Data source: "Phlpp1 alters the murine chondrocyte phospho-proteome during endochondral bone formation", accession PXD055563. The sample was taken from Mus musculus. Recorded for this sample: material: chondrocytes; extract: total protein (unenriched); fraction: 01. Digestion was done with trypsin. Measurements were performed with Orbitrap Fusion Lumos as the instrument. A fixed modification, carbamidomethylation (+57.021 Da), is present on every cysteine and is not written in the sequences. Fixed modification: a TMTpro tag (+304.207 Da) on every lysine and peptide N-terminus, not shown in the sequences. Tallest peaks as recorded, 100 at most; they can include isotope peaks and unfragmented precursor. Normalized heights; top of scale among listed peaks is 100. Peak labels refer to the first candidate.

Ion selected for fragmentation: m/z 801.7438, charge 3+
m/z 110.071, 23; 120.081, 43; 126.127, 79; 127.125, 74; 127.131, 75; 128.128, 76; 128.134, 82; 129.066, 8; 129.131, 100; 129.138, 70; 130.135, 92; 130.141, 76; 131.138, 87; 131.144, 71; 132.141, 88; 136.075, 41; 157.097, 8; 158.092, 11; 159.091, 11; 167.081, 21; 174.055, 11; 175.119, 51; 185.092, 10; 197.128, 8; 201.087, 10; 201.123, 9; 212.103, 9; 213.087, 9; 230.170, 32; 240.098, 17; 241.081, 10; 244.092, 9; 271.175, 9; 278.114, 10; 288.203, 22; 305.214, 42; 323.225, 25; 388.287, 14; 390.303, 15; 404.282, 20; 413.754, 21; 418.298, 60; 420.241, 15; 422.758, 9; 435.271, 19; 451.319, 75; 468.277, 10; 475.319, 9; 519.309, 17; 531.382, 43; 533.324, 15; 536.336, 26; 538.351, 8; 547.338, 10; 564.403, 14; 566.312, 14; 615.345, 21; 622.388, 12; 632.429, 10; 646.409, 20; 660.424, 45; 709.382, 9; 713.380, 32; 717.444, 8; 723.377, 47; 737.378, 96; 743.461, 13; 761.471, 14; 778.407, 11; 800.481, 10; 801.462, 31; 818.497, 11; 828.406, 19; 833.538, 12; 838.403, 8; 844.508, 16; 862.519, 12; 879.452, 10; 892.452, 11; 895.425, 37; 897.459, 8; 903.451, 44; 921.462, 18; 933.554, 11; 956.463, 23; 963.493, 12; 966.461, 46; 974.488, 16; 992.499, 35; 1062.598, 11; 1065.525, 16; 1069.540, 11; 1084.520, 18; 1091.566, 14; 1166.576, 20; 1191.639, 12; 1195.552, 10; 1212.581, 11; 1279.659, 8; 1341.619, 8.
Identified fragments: 120.081 immonium F; 126.127 tag reporter; 127.125 tag reporter; 127.131 tag reporter; 128.128 tag reporter; 128.134 tag reporter; 129.131 tag reporter; 129.138 tag reporter; 130.135 tag reporter; 130.141 tag reporter; 131.138 tag reporter; 131.144 tag reporter; 132.141 tag reporter; 158.092 y1-NH3; 175.119 y1; 271.175 y2-NH3; 288.203 y2; 305.214 cleaved tag; 390.303 a1; 418.298 b1; 435.271 y3; 531.382 b2; 566.312 y4; 632.429 a3; 660.424 b3; 713.380 y5; 743.461 b4-H2O; 761.471 b4; 828.406 y6; 844.508 b5-H2O; 862.519 b5; 933.554 b6; 956.463 y7; 1062.598 b7; 1084.520 y8; 1191.639 b8; 1195.552 y9-NH3; 1212.581 y9; 1341.619 y10
Peptide call: LLETTAEEQQQDFMFLR
Est. probability: 0.99
Lower-ranked matches: none
Mods: only the fixed ones
Molecular formula: C100[13C]7H168N24[15N]2O34S
Calculated monoisotopic mass: 2402.2113 Da
Mass error: -0.7 ppm
Bonds covered: 16 of 16
Protein: tRNA methyltransferase 10 homolog C (Trmt10c, Q3UFY8)
Species: Mus musculus
Precursor neutral mass: 2402.210 Da
Order taken from the database: none